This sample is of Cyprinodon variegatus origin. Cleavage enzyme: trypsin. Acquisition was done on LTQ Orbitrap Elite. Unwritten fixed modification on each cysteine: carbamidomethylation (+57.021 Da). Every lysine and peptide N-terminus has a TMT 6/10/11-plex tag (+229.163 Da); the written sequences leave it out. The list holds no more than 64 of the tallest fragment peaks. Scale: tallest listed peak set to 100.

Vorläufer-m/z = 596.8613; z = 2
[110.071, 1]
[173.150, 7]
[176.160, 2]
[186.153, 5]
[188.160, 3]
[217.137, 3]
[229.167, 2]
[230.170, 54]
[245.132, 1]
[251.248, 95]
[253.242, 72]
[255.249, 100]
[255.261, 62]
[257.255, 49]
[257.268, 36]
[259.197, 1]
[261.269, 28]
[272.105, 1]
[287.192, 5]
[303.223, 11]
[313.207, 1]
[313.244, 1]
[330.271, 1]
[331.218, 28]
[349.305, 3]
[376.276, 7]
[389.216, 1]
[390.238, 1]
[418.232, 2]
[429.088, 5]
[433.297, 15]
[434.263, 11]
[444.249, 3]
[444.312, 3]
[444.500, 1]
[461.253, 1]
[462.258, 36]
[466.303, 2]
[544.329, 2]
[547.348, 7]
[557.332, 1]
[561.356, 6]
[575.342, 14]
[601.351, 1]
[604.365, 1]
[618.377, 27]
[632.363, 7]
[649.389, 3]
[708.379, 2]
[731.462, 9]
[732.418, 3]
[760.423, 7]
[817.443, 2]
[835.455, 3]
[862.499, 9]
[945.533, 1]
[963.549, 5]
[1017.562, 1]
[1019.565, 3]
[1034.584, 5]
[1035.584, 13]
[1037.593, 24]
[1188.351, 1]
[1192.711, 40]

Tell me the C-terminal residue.
That is lysine (K).

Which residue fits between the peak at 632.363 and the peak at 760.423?
The distance between the peaks is 128.060, which fits the residue mass of glutamine (Q), 128.059.

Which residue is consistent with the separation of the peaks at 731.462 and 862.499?
The difference is 131.037, which corresponds to methionine (M), residue mass 131.040.

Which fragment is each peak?
y1 +K = 376.276; y2 +G = 433.297; y3 +Q = 561.356; y4 +G = 618.377; y5 +I = 731.462; y6 +M = 862.499; b1 +T = 331.218; b2 +M = 462.258; b3 +I = 575.342; b4 +G = 632.363; b5 +Q = 760.423; b6 +G = 817.443; y3-NH3 = 544.329; y4-NH3 = 601.351; b2-H2O = 444.249; b3-H2O = 557.332; a1 = 303.223; a2 = 434.263; a3 = 547.348; a4 = 604.365; precursor = 1192.711; intact tag = 230.170

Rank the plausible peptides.
TMIGQGK
P(correct): 0.99
Other possibilities: none

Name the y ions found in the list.
y1, y2, y3, y4, y5 and y6.

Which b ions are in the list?
b1, b2, b3, b4, b5 and b6.

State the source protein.
Multifunctional fusion protein (A0A3Q2EDG7), residues 140 to 146 (other genes whose proteins hold it: 1).